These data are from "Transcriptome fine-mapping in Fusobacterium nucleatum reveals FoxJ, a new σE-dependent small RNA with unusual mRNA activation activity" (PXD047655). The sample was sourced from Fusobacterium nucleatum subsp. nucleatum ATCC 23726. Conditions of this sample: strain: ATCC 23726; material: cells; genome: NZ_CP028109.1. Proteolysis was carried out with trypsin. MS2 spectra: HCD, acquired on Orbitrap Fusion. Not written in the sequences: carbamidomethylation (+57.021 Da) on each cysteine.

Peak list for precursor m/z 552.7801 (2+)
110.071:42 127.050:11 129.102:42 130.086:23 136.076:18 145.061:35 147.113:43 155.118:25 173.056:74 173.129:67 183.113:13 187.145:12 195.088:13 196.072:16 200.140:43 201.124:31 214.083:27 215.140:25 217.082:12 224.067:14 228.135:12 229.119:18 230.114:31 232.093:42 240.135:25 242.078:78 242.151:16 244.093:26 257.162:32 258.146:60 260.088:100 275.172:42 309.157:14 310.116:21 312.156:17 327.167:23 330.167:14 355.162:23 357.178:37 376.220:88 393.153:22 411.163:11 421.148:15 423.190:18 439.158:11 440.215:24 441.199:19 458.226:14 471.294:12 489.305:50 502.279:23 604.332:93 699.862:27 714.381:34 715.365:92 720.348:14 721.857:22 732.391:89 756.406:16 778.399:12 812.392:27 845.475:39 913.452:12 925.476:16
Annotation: 147.113 is y1 +K, 275.172 is y2 +Q, 376.220 is y3 +T, 489.305 is y4 +L, 604.332 is y5 +D, 732.391 is y6 +Q, 845.475 is y7 +L, 173.056 is b2 +DG, 260.088 is b3 +S, 129.102 is y1-18, 130.086 is y1-17, 257.162 is y2-18, 258.146 is y2-17, 471.294 is y4-18, 714.381 is y6-18, 715.365 is y6-17, 242.078 is b3-18, 355.162 is b4-18, 145.061 is a2, 232.093 is a3, 173.129 is internal SL-28, 183.113 is internal SL-18, 187.145 is internal LT-28, 201.124 is internal SL, 215.140 is internal LT, 229.119 is internal DL, 230.114 is internal TQ, 242.151 is internal LQ, 244.093 is internal QD, 312.156 is internal DLT-18, 330.167 is internal DLT, 357.178 is internal LQD, 458.226 is internal QDLT
Leading candidate: DGSLQDLTQK (almost certain)
Modified residues: none | Molecular formula: C45H77N13O19 | Calculated monoisotopic mass: 1103.5459 Da | Precursor error: -0.2 ppm | Bonds covered: 8 of 9 | Protein: MORN repeat protein (HMPREF0397_1313, D5RDM8) | Protein's organism: Fusobacterium nucleatum | Measured neutral mass: 1103.546 Da